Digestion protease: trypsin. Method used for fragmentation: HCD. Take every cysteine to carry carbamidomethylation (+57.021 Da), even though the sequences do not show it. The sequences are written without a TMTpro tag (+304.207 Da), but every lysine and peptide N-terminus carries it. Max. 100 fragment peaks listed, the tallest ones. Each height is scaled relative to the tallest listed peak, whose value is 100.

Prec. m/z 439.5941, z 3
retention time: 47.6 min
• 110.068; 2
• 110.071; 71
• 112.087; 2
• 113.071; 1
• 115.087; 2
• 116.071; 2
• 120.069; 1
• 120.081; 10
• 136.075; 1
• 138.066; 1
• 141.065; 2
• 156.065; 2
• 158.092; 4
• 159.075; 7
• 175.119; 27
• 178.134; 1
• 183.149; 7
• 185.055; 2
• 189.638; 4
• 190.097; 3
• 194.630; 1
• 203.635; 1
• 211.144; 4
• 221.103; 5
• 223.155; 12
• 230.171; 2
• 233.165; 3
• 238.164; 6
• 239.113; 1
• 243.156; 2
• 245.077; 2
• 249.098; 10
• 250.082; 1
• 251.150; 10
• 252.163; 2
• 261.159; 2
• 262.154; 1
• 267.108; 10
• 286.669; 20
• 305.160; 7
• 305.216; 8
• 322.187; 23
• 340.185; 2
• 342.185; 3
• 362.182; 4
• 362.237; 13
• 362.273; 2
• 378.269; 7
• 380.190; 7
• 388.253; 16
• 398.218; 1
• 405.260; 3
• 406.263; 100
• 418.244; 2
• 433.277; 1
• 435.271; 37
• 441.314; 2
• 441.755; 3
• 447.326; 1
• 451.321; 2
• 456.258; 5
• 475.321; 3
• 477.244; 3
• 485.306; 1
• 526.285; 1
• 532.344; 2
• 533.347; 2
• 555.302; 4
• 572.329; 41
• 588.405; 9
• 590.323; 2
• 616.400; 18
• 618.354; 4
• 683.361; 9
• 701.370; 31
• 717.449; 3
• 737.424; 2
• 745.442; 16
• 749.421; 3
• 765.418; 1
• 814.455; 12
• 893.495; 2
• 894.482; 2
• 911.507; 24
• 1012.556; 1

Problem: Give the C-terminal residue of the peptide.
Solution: Arginine (R).

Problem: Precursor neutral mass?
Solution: 1315.760 Da. Working: subtract the proton mass 1.00728 from the m/z, then multiply by 3.

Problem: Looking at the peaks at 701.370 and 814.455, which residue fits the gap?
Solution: They sit 113.085 apart, and that matches leucine or isoleucine (L/I) (residue mass 113.084).

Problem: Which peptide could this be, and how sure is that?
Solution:
  TPLEHIFR (confidence 99%)

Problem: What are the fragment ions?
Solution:
b1 406.263
Imm-H 110.071
y4 572.329
y3 435.271
y5 701.370
y1 175.119
y7 911.507
y2 322.187
y4^2+ 286.669
b3 616.400
b4 745.442
internal-HI-28 223.155
y6 814.455
internal-EH-18 249.098
internal-EH 267.108
internal-HI 251.150
Imm-F 120.081
a3 588.405
y5-18 683.361
intact tag 305.216
y2-17 305.160
internal-LEH 380.190
internal-PL-28 183.149
a1 378.269
y7^2+ 456.258
y1-17 158.092
y4-17 555.302
internal-PL 211.144
internal-LEH-18 362.182
a2 475.321
a4 717.449
internal-IF-28 233.165
y5-18^2+ 342.185
b5^2+ 441.755
internal-PLEH 477.244
Imm-R-17 112.087
internal-PLE 340.185
y3-17 418.244
internal-IF 261.159
y7-17 894.482
y7-18 893.495
b2-18 485.306
internal-EH-28 239.113
internal-HIF 398.218

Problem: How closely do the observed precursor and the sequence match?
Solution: Calculated m/z: 439.5930; error: +2.4 ppm.

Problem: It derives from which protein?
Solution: Raftlin (RFTN1, Q14699), residues 95 to 102.

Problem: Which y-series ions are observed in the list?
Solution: y1, y2, y3, y4, y5, y6 and y7.

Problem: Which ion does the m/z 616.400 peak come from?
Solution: m/z 616.400 is b3: the first 3 residues (TPL), charge 1+.